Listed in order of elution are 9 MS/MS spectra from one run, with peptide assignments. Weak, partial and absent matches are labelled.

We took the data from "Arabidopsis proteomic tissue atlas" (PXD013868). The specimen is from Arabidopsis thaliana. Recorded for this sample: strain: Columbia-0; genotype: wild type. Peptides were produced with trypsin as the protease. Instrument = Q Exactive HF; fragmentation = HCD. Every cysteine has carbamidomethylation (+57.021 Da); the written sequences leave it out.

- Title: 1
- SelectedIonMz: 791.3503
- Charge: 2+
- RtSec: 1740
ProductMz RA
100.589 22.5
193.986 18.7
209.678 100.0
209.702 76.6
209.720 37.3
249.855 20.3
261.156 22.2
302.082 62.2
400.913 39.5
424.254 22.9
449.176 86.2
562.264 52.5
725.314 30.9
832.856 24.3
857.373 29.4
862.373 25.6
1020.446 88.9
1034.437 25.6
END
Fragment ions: 261.156 is y3 | 857.373 is y9 | 1020.446 is y10 | 449.176 is b4 | 562.264 is b5 | 725.314 is b6 | 862.373 is b7 | 1034.437 is b9
Candidates:
- [Gln->pyro-Glu]-QEAHIYHGDGETGGK [90%]

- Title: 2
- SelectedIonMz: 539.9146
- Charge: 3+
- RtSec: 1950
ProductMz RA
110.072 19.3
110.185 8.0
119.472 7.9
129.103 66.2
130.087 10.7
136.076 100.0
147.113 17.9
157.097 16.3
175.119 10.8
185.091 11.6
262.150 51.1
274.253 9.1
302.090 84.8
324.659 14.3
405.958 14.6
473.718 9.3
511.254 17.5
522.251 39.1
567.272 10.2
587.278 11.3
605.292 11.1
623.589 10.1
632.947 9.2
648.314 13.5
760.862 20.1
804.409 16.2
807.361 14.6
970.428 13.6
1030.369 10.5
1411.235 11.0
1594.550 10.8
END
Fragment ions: 147.113 is y1 | 511.254 is y4 | 648.314 is y5 | 324.659 is y5++ | 587.278 is b5 | 807.361 is b7 | 970.428 is b8 | 129.103 is y1-H2O | 130.087 is y1-NH3 | 110.072 is imm. H | 136.076 is imm. Y
Candidates:
- ERVDSYGYHSNYK [90%]

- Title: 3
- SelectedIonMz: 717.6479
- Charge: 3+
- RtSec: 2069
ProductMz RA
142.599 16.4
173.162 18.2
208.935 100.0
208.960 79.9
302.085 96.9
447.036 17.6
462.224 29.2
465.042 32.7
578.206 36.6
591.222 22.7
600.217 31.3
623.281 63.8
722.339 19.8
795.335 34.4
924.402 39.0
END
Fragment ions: 623.281 is y5 | 722.339 is y6 | 924.402 is y8 | 795.335 is b7
Candidates:
- EGEVHNEPYTASDVSM[Oxidation]NQK [60%]
- other [40%]

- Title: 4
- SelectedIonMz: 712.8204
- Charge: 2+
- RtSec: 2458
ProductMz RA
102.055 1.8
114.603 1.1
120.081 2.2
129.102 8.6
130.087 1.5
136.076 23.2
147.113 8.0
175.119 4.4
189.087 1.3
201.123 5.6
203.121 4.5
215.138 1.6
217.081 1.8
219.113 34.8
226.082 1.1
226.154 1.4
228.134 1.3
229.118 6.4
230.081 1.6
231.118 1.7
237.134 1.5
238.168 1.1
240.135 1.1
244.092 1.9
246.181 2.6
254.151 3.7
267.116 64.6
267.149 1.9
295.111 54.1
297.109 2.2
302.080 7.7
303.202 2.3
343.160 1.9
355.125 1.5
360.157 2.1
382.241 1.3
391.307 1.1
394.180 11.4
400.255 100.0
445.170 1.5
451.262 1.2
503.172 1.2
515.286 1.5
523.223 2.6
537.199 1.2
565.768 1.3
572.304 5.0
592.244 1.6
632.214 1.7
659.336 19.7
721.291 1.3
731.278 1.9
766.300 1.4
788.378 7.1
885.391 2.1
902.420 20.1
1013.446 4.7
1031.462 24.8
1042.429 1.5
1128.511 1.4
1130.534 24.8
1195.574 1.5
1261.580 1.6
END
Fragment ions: 147.113 is y1 | 246.181 is y2 | 303.202 is y3 | 400.255 is y4 | 515.286 is y5 | 572.304 is y6 | 659.336 is y7 | 788.378 is y8 | 902.420 is y9 | 1031.462 is y10 | 1130.534 is y11 | 565.768 is y11++ | 1261.580 is y12 | 295.111 is b2 | 394.180 is b3 | 523.223 is b4 | 766.300 is b6 | 129.102 is y1-H2O | 130.087 is y1-NH3 | 885.391 is y9-NH3 | 1013.446 is y10-H2O | 267.116 is a2 | 189.087 is ES-CO internal | 201.123 is VE-CO internal | 203.121 is MV-CO internal | 217.081 is ES internal | 226.082 is EN-H2O internal | 229.118 is VE internal | 231.118 is MV internal | 244.092 is EN internal | 254.151 is PGV internal | 343.160 is VEN internal | 360.157 is MVE internal | 102.055 is imm. E | 136.076 is imm. Y
Candidates:
- YMVENESGDPGVK [99%]

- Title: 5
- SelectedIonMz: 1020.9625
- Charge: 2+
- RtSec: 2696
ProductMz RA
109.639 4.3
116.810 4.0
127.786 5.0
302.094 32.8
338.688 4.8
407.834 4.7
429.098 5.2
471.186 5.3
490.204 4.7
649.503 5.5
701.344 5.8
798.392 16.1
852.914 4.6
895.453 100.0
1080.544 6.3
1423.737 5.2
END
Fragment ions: 701.344 is y6 | 798.392 is y7 | 895.453 is y8 | 1080.544 is y10 | 471.186 is b4-H2O
Candidates:
- EMEVEAANSGQPPPEDNVK [60%]
- other [40%]

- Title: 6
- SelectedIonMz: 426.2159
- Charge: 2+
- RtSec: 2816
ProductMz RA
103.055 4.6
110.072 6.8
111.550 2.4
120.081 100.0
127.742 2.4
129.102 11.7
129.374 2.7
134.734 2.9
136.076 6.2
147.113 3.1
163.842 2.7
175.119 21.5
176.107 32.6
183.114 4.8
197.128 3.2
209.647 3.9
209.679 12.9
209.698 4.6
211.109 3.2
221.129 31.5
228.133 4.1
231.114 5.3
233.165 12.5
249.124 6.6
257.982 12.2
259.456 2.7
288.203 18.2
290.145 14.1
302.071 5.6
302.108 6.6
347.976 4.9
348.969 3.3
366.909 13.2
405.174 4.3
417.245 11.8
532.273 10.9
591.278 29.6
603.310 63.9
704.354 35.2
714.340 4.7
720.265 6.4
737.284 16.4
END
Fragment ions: 175.119 is y1 | 288.203 is y2 | 417.245 is y3 | 532.273 is y4 | 603.310 is y5 | 704.354 is y6 | 249.124 is b2 | 231.114 is b2-H2O | 221.129 is a2 | 120.081 is imm. F
Candidates:
- FTADELR [99%]

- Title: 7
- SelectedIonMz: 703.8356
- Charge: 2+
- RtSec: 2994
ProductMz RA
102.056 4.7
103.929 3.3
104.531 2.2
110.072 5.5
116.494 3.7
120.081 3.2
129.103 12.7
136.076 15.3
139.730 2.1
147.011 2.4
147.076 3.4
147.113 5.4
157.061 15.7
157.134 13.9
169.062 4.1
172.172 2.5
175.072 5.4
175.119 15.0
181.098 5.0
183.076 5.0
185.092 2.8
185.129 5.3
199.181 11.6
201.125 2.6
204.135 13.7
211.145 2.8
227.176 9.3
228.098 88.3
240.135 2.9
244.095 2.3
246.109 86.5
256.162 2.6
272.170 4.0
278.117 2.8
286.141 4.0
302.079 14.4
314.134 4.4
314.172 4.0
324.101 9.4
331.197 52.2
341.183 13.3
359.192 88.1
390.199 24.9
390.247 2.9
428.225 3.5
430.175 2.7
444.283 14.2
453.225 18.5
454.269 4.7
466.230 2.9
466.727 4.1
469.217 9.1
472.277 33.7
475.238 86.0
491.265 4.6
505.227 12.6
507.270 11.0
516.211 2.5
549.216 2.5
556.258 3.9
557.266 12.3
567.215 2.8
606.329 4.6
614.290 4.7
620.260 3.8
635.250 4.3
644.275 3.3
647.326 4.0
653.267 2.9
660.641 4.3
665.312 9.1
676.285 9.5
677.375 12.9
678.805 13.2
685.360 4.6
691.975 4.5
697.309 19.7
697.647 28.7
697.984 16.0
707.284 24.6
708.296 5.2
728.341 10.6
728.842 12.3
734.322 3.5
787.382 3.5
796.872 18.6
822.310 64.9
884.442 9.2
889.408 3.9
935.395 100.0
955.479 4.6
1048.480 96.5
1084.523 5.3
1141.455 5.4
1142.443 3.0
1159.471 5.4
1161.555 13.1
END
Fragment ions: 147.113 is y1 | 204.135 is y2 | 390.199 is y4 | 505.227 is y5 | 620.260 is y6 | 707.284 is y7 | 822.310 is y8 | 935.395 is y9 | 1048.480 is y10 | 1161.555 is y11 | 175.072 is b2 | 246.109 is b3 | 359.192 is b4 | 472.277 is b5 | 129.103 is y1-H2O | 157.061 is b2-H2O | 228.098 is b3-H2O | 341.183 is b4-H2O | 454.269 is b5-H2O | 884.442 is b9-H2O | 147.076 is a2 | 331.197 is a4 | 444.283 is a5 | 157.134 is AI-CO internal | 185.129 is AI internal | 199.181 is II-CO internal | 227.176 is II internal | 244.095 is GEG internal | 102.056 is imm. E
Candidates:
- SSAIIIDSDDGEGK [99%]

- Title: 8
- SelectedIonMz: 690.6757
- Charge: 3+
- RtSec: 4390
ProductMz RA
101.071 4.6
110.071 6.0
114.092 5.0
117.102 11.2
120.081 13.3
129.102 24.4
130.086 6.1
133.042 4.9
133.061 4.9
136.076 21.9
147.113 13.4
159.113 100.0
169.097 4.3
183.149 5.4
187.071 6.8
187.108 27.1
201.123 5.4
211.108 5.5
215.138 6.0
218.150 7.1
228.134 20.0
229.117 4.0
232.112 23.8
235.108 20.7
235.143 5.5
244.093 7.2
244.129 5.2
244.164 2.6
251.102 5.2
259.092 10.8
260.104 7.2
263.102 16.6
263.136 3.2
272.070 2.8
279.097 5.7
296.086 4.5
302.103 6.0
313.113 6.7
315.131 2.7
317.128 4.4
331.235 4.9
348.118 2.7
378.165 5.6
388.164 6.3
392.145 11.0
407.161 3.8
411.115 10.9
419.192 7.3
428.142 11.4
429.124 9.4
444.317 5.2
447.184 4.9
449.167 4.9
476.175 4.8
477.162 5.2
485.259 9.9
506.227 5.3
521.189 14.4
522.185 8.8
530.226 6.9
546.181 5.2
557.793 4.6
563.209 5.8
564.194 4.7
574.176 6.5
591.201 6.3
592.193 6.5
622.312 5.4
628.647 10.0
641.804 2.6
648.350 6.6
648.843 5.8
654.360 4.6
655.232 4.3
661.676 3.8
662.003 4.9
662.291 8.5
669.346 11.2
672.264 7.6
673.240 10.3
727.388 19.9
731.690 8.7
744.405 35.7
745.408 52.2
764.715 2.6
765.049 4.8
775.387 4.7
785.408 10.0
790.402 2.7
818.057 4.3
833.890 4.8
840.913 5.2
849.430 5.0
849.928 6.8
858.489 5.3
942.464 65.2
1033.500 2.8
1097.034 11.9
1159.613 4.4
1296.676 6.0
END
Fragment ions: 147.113 is y1 | 218.150 is y2 | 331.235 is y3 | 444.317 is y4 | 1159.613 is y10 | 1296.676 is y11 | 648.843 is y11++ | 785.408 is y13++ | 849.430 is y14++ | 942.464 is y16++ | 628.647 is y16+++ | 187.108 is b2 | 244.129 is b3 | 129.102 is y1-H2O | 130.086 is y1-NH3 | 201.123 is y2-NH3 | 840.913 is y14-NH3++ | 169.097 is b2-H2O | 159.113 is a2 | 315.131 is GEQ internal | 101.071 is imm. Q | 110.071 is imm. H | 133.042 is imm. C(cam) | 849.928 is y14++ iso1
Candidates:
- SVGEQCIHDDELKDLLAK [99%]

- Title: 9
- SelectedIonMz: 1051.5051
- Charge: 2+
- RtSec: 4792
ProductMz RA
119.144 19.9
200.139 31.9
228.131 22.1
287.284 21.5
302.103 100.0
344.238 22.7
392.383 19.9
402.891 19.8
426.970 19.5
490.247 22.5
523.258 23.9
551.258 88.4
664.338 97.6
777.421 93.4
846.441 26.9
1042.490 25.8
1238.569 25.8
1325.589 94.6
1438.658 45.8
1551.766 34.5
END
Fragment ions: 490.247 is y4 | 1238.569 is y11 | 1325.589 is y12 | 1438.658 is y13 | 1551.766 is y14 | 228.131 is b2 | 551.258 is b5 | 664.338 is b6 | 777.421 is b7 | 846.441 is b8-H2O | 200.139 is a2 | 523.258 is a5 | 1042.490 is precursor-H2O++
Candidates:
- NLEGHLLSLDSMSSQDVEK [90%]